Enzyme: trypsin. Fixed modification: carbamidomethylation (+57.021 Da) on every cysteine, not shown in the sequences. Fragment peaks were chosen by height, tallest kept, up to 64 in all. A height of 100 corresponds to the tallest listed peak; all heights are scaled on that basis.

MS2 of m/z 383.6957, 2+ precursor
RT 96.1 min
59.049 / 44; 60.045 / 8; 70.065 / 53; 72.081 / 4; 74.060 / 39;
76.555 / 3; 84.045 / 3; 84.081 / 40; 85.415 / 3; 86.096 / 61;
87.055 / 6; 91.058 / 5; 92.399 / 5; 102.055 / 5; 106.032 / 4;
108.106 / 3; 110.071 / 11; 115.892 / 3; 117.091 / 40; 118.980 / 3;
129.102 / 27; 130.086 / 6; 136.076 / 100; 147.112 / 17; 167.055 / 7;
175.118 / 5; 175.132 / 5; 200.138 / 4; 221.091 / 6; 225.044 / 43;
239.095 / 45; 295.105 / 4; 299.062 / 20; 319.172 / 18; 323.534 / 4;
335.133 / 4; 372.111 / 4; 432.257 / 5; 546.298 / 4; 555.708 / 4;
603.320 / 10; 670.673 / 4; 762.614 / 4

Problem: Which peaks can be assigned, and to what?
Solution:
- 175.118: y1 +R
- 319.172: y3 +GS
- 432.257: y4 +L
- 546.298: y5 +N
- 603.320: y6 +G
- 221.091: b2 +YG
- 335.133: b3 +N
- 60.045: immonium S
- 86.096: immonium L/I
- 87.055: immonium N
- 136.076: immonium Y

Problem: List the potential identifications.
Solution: YGNLGSR
Posterior probability: 98%

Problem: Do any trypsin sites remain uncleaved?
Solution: Zero missed sites.